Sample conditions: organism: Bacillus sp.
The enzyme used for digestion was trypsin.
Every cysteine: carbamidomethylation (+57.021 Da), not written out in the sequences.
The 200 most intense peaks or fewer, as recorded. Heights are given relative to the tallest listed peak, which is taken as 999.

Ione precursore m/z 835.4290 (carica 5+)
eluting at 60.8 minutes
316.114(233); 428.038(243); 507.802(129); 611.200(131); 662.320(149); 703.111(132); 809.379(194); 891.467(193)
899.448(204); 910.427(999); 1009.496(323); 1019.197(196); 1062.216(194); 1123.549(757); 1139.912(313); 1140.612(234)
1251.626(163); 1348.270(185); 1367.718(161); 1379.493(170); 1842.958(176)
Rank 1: NTDEALLAYQNGYVHLHTRVAVAANSLKNVTFTEEQR
Assignment confidence: low, 60%
What each peak is: y5+ 662.320 | y6+ 809.379 | y7+ 910.427 | y8+ 1009.496 | y9+ 1123.549 | y10+ 1251.626 | DEA internal 316.114